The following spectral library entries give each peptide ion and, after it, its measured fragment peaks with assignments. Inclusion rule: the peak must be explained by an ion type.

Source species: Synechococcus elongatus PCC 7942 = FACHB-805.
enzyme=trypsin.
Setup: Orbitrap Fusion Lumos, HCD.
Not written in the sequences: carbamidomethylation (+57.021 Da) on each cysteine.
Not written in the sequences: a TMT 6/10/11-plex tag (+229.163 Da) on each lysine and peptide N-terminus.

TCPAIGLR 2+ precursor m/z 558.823
112.09 | 210 <imm. R-NH3>
158.09 | 253 <y1-NH3+>
175.12 | 997 <y1+>
230.17 | 999 <whole tag>
271.18 | 108 <y2-NH3+>
328.20 | 138 <y3-NH3+>
331.22 | 154 <b1+>
463.25 | 96 <a2+>
491.25 | 369 <b2+>
626.40 | 202 <y6+>
659.34 | 397 <b4+>
772.42 | 166 <b5+>
829.44 | 322 <b6+>
Match confidence: near certain

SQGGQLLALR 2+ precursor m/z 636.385
112.09 | 133 <imm. R-NH3>
158.09 | 184 <y1-NH3+>
175.12 | 999 <y1+>
230.17 | 365 <whole tag>
271.18 | 552 <y2-NH3+>
288.20 | 92 <y2+>
317.20 | 116 <b1+>
445.26 | 83 <b2+>
627.38 | 85 <precursor-H2O++>
627.88 | 93 <precursor-NH3++>
687.36 | 394 <b5+>
800.45 | 311 <b6+>
827.51 | 130 <y8+>
913.53 | 111 <b7+>
955.57 | 107 <y9+>
984.57 | 165 <b8+>
Match confidence: near certain

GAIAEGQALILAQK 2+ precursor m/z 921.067
230.17 | 999 <whole tag>
287.19 | 90 <b1+>
330.23 | 163 <a2+>
358.23 | 411 <b2+>
376.28 | 363 <y1+>
443.32 | 140 <a3+>
471.31 | 261 <b3+>
504.33 | 214 <y2+>
542.35 | 218 <b4+>
575.37 | 253 <y3+>
671.39 | 219 <b5+>
688.46 | 276 <y4+>
728.41 | 87 <b6+>
801.54 | 121 <y5+>
927.51 | 246 <b8+>
1040.60 | 284 <b9+>
1153.68 | 178 <b10+>
1170.74 | 103 <y9+>
1266.77 | 125 <b11+>
Match confidence: near certain

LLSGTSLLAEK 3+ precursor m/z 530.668
157.13 | 48 <int(LA-CO)>
185.13 | 49 <int(LA)>
230.17 | 281 <whole tag>
315.26 | 44 <a1+>
343.25 | 115 <b1+>
376.28 | 462 <y1+>
456.34 | 134 <b2+>
487.31 | 45 <y2-H2O+>
505.32 | 622 <y2+>
543.37 | 119 <b3+>
558.34 | 36 <y3-H2O+>
576.36 | 999 <y3+>
600.39 | 142 <b4+>
673.44 | 48 <a5+>
683.43 | 105 <b5-H2O+>
689.44 | 312 <y4+>
701.44 | 220 <b5+>
760.48 | 92 <a6+>
770.46 | 361 <b6-H2O+>
788.47 | 600 <b6+>
873.56 | 87 <a7+>
883.54 | 81 <b7-H2O+>
901.56 | 260 <b7+>
Match confidence: near certain

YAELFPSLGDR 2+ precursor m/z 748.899
112.09 | 115 <imm. R-NH3>
120.08 | 459 <imm. F>
136.08 | 261 <imm. Y>
158.09 | 117 <y1-NH3+>
167.08 | 70 <int(PS-H2O)>
175.12 | 784 <y1+>
185.09 | 117 <int(PS)>
201.12 | 70 <int(SL)>
230.17 | 999 <whole tag>
330.14 | 106 <y3-NH3+>
347.17 | 65 <y3+>
365.24 | 217 <a1+>
393.23 | 313 <b1+>
464.27 | 195 <b2+>
565.32 | 86 <a3+>
593.31 | 539 <b3+>
627.31 | 182 <y6-NH3+>
644.34 | 293 <y6+>
706.40 | 486 <b4+>
739.90 | 95 <precursor-H2O++>
791.41 | 141 <y7+>
825.47 | 101 <a5+>
853.47 | 419 <b5+>
904.49 | 212 <y8+>
1033.54 | 129 <y9+>
1037.55 | 91 <b7+>
1104.57 | 306 <y10+>
Match confidence: near certain